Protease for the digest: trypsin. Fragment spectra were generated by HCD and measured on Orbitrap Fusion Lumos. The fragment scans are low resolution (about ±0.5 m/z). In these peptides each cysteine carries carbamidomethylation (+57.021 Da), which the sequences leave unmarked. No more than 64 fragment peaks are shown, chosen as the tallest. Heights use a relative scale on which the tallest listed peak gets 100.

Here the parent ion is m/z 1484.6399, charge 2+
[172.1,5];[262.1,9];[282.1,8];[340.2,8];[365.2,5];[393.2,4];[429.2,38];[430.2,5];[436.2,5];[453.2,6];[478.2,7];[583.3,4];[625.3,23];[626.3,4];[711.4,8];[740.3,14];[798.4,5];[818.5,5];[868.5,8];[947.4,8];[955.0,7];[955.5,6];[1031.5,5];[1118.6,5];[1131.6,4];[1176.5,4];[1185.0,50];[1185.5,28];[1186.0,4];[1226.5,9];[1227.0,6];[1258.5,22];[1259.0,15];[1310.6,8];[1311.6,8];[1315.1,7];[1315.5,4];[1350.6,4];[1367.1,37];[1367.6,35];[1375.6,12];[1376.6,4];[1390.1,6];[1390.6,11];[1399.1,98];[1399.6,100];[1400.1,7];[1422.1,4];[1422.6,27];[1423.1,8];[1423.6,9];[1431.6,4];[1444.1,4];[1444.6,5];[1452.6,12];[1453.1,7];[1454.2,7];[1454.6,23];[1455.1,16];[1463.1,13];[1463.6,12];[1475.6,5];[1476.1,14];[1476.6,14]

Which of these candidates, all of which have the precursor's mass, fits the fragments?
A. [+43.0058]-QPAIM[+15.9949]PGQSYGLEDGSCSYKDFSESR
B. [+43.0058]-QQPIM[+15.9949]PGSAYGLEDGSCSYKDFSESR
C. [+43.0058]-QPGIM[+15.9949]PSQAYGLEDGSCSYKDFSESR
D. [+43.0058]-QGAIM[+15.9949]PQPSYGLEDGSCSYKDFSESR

[+43.0058]-QPAIM[+15.9949]PGQSYGLEDGSCSYKDFSESR, option A. Compare the matched b and y ions: 17 for A, 11 for B, 12 for C and 11 for D.

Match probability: 85%
What each peak is: 172.1: b1, 262.1: y2, 340.2: b3, 436.2: b4-NH3, 453.2: b4, 478.2: y4, 583.3: b5-NH3, 625.3: y5, 626.3: y5 isotope, 740.3: y6, 868.5: y7, 1031.5: y8, 1118.6: y9, 1185.0: y21++, 1258.5: y22++, 1315.1: y23++, 1350.6: y24++, 1390.1: y25-H2O++, 1399.6: y25++, 1422.6: y12, 1431.6: b13, 1475.6: precursor-H2O++, 1476.6: precursor-NH3++